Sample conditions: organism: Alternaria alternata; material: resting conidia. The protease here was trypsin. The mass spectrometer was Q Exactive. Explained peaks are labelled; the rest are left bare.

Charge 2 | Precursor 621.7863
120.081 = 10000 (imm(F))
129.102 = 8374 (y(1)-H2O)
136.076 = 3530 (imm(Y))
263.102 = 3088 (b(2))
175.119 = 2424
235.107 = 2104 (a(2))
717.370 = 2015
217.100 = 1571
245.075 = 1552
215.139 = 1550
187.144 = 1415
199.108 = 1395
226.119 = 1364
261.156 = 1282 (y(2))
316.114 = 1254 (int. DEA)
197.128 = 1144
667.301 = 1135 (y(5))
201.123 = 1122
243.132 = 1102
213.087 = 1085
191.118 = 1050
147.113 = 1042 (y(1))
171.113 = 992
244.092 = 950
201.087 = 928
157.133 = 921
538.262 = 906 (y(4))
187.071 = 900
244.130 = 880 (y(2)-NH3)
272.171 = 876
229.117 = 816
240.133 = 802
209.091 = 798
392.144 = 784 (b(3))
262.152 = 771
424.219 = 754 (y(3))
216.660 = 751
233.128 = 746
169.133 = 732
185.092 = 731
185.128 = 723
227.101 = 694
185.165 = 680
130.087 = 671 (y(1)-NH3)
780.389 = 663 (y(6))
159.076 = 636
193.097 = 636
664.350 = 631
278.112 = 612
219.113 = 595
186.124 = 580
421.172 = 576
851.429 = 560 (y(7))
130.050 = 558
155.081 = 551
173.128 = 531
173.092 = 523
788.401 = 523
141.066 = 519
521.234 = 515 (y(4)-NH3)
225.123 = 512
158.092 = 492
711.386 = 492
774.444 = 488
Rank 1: FDEAIENYNK
Match probability: 99%
PTMs: none
Calculated mass: 1241.5564 Da
Mass error: +1.3 ppm
Bond coverage: 8 of 9
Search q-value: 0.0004
Precursor neutral mass: 1241.558 Da
Order taken from the database: F1-D2